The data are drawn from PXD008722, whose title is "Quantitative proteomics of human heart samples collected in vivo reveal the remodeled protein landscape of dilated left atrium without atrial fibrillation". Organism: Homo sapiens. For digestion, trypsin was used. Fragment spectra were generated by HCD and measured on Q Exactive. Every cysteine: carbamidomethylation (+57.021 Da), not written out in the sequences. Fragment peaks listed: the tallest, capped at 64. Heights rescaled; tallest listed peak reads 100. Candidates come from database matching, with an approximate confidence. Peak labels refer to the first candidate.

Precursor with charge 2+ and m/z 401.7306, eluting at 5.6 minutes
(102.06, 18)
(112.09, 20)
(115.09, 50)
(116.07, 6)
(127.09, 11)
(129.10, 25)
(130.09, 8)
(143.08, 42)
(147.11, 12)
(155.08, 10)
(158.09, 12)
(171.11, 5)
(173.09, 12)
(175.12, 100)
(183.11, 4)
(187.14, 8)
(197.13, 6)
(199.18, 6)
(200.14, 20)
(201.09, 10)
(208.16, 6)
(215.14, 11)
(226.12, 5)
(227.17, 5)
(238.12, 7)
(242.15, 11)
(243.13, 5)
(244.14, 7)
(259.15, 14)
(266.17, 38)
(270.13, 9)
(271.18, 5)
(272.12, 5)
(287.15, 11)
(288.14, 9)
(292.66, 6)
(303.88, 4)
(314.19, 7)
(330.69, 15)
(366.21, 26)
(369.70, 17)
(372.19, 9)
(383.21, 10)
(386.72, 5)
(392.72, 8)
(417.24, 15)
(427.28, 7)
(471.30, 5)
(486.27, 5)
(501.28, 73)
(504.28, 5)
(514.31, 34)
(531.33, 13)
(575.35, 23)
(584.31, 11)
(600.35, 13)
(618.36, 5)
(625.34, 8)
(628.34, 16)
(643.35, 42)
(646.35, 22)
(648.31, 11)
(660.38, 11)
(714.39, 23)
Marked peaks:
175.12  y1
115.09  a2
643.35  y5-NH3
143.08  b2
266.17  y4(2+)
514.31  y4-NH3
366.21  y6(2+)
714.39  y6-NH3
112.09  imm R-NH3
102.06  imm E
628.34  b6
330.69  y5(2+)
600.35  a6
531.33  y4
158.09  y1-NH3
173.09  int. AE-CO
660.38  y5
201.09  int. AE
392.72  precursor-H2O(2+)
314.19  y2-NH3
427.28  y3-NH3
272.12  b3
486.27  int. ESIR
Sequence: AAESIRR
Conf.: 90%
Not ruled out: n/a
Modifications: none; Calculated monoisotopic mass: 801.4457 Da; Precursor mass error: +1.2 ppm; Explained intensity: 54%; Residues the ladder does not order: S4-R6